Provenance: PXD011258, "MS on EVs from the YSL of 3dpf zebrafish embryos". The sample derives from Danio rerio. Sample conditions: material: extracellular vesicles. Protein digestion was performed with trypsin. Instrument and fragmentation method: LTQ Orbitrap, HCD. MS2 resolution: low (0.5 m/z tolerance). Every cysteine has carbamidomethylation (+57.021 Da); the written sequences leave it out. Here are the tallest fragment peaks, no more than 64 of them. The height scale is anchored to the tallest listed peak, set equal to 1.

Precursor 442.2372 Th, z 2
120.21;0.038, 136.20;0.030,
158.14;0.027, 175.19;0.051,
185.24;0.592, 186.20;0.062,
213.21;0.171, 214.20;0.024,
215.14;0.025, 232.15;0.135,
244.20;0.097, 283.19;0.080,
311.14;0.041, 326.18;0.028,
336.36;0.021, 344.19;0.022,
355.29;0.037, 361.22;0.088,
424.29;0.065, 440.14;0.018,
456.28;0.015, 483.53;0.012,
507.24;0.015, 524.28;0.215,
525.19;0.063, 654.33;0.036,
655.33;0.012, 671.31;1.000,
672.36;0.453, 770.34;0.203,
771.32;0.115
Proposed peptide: IVFYEGR, 99%
Chemical formula: C42H62N10O11
Calculated monoisotopic mass: 882.4600 Da
Precursor mass error: -0.1 ppm
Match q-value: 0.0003
Source protein: Crystallin, gamma MX,-like 2 (crygmxl2, Q4VBU2)
Position in protein: 4-10
Measured neutral mass: 882.460 Da
Order taken from the database: none
What each peak is:
120.21;0.038 = Imm-F, 136.20;0.030 = Imm-Y,
158.14;0.027 = y(1)-17, 175.19;0.051 = y(1),
185.24;0.592 = a(2), 186.20;0.062 = unassigned,
213.21;0.171 = b(2), 214.20;0.024 = unassigned,
215.14;0.025 = y(2)-17, 232.15;0.135 = y(2),
244.20;0.097 = unassigned, 283.19;0.080 = unassigned,
311.14;0.041 = unassigned, 326.18;0.028 = unassigned,
336.36;0.021 = y(5)^2, 344.19;0.022 = y(3)-17,
355.29;0.037 = unassigned, 361.22;0.088 = y(3),
424.29;0.065 = unassigned, 440.14;0.018 = unassigned,
456.28;0.015 = unassigned, 483.53;0.012 = unassigned,
507.24;0.015 = y(4)-17, 524.28;0.215 = y(4),
525.19;0.063 = y(4) M+1, 654.33;0.036 = y(5)-17,
655.33;0.012 = y(5)-17 M+1, 671.31;1.000 = y(5),
672.36;0.453 = y(5) M+1, 770.34;0.203 = y(6),
771.32;0.115 = y(6) M+1